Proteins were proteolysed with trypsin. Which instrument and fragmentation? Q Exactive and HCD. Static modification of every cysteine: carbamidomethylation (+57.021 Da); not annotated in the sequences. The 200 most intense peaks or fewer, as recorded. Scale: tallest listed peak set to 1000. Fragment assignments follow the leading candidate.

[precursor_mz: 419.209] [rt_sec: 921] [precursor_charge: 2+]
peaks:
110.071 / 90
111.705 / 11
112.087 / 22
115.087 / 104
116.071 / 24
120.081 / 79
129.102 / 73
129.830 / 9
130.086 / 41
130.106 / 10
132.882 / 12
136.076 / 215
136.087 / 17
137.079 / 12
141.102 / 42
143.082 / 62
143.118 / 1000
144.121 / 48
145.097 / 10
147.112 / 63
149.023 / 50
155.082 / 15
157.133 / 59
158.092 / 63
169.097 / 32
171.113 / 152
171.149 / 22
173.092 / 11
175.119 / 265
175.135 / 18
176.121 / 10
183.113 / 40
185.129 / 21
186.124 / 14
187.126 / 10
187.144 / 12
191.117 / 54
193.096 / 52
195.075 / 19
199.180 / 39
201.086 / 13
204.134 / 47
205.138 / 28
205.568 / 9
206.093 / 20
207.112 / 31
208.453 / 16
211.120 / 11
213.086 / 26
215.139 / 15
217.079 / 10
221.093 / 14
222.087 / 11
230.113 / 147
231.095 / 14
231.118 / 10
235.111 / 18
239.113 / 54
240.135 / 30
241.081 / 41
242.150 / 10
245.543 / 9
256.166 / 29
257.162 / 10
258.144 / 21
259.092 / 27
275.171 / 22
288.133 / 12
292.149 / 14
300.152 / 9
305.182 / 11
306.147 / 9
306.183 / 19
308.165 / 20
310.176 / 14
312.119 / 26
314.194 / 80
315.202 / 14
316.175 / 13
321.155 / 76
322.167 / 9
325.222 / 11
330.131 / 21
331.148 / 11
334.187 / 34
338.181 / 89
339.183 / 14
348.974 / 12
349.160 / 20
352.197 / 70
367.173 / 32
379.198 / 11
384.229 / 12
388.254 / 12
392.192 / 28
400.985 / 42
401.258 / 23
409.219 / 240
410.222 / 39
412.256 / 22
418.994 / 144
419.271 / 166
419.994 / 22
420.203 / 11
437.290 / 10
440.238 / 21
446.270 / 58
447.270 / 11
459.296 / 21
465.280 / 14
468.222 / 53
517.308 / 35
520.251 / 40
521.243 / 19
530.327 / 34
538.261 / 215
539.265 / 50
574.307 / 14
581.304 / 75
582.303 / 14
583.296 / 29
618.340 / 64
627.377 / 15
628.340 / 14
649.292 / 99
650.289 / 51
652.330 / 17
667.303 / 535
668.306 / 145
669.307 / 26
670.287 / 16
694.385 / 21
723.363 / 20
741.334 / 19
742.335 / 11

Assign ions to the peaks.
175.119: y1 +R
338.181: y2 +Y
409.219: y3 +A
538.261: y4 +E
667.303: y5 +E
171.113: b2 +GI
300.152: b3 +E
158.092: y1-NH3
321.155: y2-NH3
392.192: y3-NH3
520.251: y4-H2O
649.292: y5-H2O
143.118: a2
173.092: internal-EA-CO
201.086: internal-EA
231.095: internal-EE-CO
241.081: internal-EE-H2O
259.092: internal-EE
312.119: internal-EEA-H2O
330.131: internal-EEA
112.087: imm. R-NH3
136.076: imm. Y
137.079: imm. Y M+1
144.121: a2 M+1
176.121: y1 M+1
339.183: y2 M+1
410.222: y3 M+1
539.265: y4 M+1
650.289: y5-H2O M+1
668.306: y5 M+1
669.307: y5 M+2

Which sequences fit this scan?
1. GIEEAYR 0.95

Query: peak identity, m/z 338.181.
At m/z 338.181: y2, corresponding to the last 2 residues (YR), charge 1+.

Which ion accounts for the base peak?
It is a2 at m/z 143.118: the first 2 residues (GI), charge 1+, minus CO.

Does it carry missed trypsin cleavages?
Zero.